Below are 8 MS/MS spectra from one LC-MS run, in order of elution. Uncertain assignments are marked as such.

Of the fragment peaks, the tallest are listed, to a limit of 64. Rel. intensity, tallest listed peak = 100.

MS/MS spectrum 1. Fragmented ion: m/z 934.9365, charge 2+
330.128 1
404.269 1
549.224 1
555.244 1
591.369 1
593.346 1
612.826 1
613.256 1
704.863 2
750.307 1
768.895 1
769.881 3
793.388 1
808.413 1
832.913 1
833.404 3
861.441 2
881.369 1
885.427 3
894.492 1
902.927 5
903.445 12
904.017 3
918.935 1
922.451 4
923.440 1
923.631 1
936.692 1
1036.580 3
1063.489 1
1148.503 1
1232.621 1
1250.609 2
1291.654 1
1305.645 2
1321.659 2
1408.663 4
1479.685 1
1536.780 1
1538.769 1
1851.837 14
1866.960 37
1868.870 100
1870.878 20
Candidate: GM(+15.99)QGASANTLNSETSTKR
P(correct): 90%
Lower-ranked matches: none in contention
Assigned peaks: 404.269 y3; 808.413 y7; 922.451 y8; 1250.609 y11; 1321.659 y12; 704.863 y13²⁺; 1536.780 y15; 768.895 y15²⁺; 832.913 y16²⁺; 1148.503 b12; 1232.621 y11-H2O; 1868.870 prec

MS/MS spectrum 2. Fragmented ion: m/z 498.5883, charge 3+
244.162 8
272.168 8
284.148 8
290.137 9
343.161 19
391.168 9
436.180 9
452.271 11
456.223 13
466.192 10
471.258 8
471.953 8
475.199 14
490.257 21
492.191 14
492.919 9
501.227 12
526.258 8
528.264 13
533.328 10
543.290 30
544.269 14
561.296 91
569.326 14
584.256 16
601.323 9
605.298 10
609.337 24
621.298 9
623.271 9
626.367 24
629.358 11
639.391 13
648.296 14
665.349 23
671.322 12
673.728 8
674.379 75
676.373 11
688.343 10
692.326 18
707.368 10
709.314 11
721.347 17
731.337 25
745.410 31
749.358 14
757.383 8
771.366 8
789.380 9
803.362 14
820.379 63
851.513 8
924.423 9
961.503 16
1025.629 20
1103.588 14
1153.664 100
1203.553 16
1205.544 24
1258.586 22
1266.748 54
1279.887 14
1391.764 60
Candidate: EKQDTFALASQQK
P(correct): 90%
Lower-ranked matches: none in contention
Assigned peaks: 490.257 y4; 561.296 y5; 674.379 y6; 745.410 y7; 501.227 b4; 820.379 b7; 543.290 y5-H2O; 544.269 y5-NH3; 731.337 b6-H2O

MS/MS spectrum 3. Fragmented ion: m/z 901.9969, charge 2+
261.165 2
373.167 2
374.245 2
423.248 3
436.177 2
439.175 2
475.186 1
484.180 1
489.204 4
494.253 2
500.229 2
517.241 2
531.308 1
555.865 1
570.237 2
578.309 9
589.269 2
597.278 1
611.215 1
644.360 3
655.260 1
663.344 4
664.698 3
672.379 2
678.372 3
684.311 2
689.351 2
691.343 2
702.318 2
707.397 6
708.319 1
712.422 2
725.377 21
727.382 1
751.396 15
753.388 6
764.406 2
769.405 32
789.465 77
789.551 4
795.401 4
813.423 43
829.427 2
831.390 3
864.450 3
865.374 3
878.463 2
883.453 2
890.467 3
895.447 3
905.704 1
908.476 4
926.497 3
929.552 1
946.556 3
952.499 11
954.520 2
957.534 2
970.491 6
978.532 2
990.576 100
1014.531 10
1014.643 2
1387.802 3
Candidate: QSRLEQALKQAEVFR
P(correct): 60%
Lower-ranked matches: something else (40%)
Assigned peaks: 990.576 y8; 531.308 y9²⁺; 813.423 b7; 926.497 b8; 707.397 y12-H2O²⁺; 795.401 b7-H2O

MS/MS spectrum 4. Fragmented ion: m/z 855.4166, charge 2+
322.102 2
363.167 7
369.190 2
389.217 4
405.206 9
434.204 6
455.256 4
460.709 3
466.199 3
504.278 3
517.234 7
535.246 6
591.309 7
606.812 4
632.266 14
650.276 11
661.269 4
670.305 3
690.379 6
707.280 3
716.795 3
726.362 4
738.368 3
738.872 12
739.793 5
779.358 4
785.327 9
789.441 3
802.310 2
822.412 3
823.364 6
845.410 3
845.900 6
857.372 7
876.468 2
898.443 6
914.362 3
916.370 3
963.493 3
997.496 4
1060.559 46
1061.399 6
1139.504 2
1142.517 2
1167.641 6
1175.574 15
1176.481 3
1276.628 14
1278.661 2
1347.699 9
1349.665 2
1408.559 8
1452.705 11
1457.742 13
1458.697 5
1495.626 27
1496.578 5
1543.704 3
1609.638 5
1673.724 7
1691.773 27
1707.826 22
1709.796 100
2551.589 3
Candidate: AYQATDPSSVVSVGGGSK
P(correct): 99%
Lower-ranked matches: none in contention
Assigned peaks: 405.206 y5; 504.278 y6; 591.309 y7; 690.379 y8; 789.441 y9; 876.468 y10; 963.493 y11; 1060.559 y12; 1175.574 y13; 1276.628 y14; 1347.699 y15; 738.368 y16²⁺; 363.167 b3; 434.204 b4; 535.246 b5; 650.276 b6; 1457.742 y16-H2O; 517.234 b5-H2O; 632.266 b6-H2O; 1458.697 b16-H2O
Likely co-fragmented peptide: TLSSM(+15.99)IM(+15.99)EDTSGDYK, charge 2, m/z 855.36; its peaks: 670.305 y6; 785.327 y7; 1061.399 y9; 1408.559 y12

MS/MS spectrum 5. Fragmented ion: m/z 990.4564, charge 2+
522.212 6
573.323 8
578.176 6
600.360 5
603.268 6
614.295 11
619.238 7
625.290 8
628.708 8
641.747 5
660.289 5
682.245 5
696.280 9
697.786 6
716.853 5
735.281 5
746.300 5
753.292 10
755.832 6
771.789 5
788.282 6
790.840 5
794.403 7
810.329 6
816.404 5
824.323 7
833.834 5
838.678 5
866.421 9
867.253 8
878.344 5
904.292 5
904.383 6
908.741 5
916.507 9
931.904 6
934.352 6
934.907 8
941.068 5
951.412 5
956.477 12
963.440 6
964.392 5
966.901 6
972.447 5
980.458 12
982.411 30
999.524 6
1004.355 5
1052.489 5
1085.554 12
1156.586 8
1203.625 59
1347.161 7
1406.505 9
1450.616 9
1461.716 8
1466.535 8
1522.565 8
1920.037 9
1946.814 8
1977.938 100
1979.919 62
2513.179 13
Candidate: DM(+15.99)GAQYAAASPAWAAAQQR
P(correct): 90%
Lower-ranked matches: none in contention
Assigned peaks: 1085.554 y10; 1156.586 y11; 1461.716 y14; 682.245 b6; 753.292 b7; 824.323 b8; 982.411 b10; 735.281 b7-H2O; 878.344 b9-NH3; 964.392 b10-H2O

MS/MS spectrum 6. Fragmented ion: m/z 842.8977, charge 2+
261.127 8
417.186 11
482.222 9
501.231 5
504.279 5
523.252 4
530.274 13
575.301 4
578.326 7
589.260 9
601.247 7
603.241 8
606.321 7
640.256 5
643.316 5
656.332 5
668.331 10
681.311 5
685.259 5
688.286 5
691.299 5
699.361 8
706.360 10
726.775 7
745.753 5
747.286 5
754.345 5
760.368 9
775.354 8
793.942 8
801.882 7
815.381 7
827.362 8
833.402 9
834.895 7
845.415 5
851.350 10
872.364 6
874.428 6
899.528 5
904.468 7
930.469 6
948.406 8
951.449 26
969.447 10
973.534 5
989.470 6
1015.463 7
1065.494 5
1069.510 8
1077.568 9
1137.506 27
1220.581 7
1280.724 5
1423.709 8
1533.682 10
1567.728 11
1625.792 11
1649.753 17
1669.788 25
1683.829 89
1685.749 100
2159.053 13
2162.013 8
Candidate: IM(+15.99)SSIGEGIDFSQER
P(correct): 60%
Lower-ranked matches: something else (40%)
Assigned peaks: 951.449 y8; 1137.506 y10; 261.127 b2; 417.186 b4-H2O; 530.274 b5-H2O

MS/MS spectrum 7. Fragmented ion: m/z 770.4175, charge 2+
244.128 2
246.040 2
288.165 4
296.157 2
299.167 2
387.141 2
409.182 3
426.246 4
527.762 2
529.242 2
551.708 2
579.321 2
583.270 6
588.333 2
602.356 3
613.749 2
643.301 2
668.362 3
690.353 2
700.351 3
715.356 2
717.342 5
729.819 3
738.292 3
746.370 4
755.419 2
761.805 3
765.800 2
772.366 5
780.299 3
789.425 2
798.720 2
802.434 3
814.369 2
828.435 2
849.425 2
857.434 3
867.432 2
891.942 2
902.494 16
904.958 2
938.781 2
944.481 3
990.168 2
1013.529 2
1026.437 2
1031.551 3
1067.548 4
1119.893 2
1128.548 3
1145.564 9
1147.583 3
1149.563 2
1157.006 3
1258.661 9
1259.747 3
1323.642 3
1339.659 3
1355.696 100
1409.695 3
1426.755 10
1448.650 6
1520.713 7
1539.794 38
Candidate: LAPLNEGGTAELLNK
P(correct): 90%
Lower-ranked matches: none in contention
Assigned peaks: 902.494 y9; 1031.551 y10; 1145.564 y11; 1258.661 y12; 1355.696 y13; 1426.755 y14; 244.128 y2-NH3; 828.435 y8-NH3; 1013.529 y10-H2O; 1128.548 y11-NH3; 1149.563 b12-NH3

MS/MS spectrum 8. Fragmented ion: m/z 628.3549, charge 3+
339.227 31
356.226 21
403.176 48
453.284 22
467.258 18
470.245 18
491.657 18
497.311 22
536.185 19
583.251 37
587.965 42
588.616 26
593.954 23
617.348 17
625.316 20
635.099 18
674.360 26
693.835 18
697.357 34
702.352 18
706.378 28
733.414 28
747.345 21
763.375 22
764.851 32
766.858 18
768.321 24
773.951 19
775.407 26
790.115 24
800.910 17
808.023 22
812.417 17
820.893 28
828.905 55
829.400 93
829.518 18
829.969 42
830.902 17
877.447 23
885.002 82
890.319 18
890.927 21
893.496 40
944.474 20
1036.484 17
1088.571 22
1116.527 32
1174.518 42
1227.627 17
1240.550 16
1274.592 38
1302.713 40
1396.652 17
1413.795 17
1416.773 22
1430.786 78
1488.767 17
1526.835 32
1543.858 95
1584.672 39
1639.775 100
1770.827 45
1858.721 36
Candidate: GGKIPIRWTAPEAIAFR
P(correct): 90%
Lower-ranked matches: none in contention
Assigned peaks: 706.378 y6; 1430.786 y12; 885.002 y15²⁺; 356.226 b4; 453.284 b5; 1543.858 b15-H2O

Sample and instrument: organism=Homo sapiens. The protease used was trypsin. Acquisition instrument: timsTOF Pro 2.